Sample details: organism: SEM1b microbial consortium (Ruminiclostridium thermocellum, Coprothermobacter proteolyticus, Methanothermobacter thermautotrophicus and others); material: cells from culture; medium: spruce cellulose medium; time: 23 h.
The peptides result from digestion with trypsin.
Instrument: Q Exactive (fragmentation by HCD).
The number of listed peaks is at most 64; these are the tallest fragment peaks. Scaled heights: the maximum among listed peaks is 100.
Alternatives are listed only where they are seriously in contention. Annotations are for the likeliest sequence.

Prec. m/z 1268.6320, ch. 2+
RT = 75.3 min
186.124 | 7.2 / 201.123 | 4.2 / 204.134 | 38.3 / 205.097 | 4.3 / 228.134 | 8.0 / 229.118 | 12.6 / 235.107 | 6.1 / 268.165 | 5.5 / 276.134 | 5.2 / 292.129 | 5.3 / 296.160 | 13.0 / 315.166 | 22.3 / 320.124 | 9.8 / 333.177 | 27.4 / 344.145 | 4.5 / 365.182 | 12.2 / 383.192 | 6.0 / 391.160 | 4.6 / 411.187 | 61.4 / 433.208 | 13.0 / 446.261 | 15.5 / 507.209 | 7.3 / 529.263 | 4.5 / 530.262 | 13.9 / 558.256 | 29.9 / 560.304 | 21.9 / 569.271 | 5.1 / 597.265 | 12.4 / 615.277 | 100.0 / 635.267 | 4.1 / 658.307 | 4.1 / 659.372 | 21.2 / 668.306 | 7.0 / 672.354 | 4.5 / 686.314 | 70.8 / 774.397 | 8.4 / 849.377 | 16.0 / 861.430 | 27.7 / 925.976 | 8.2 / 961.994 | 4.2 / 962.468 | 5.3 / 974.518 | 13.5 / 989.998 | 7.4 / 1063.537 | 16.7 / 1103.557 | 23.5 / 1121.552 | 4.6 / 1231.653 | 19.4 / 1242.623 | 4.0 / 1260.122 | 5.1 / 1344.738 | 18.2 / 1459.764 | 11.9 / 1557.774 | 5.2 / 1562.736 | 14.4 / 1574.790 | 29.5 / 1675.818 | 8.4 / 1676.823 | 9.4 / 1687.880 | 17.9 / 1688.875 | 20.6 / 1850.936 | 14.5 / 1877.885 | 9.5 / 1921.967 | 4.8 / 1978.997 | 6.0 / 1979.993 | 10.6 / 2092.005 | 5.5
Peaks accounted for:
204.134	y2
333.177	y3
446.261	y4
560.304	y5
659.372	y6
774.397	y7
861.430	y8
974.518	y9
1103.557	y10
1231.653	y11
1344.738	y12
1459.764	y13
1574.790	y14
1687.880	y15
1850.936	y16
925.976	y16^2
1921.967	y17
1978.997	y18
989.998	y18^2
1063.537	y19^2
296.160	b3
411.187	b4
558.256	b5
615.277	b6
686.314	b7
849.377	b8
962.468	b9
1562.736	b14
1675.818	b15
1877.885	b17
186.124	y2-H2O
315.166	y3-H2O
1557.774	y14-NH3
597.265	b6-H2O
668.306	b7-H2O
268.165	a3
383.192	a4
530.262	a5
1260.122	prec-NH3^2
201.123	IS internal
205.097	FG internal
228.134	NL internal
229.118	LD internal
235.107	AY internal
276.134	FGA internal
292.129	GAY internal
320.124	DFG internal
344.145	IDD internal
391.160	DFGA internal
433.208	LDFG internal
507.209	YIDD internal
1676.823	b15 13C
1688.875	y15 13C
1979.993	y18 13C
Top candidate: [-17.0265]-QALDFGAYIDDLKEISDVNLEGK
How sure: 99%
Modified residues: cyclisation to pyroglutamate on the N-terminus | Intensity explained: 94% | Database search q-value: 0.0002 | Neutral mass: 2535.249 Da | Order taken from the database: Q1-L3, G22-K23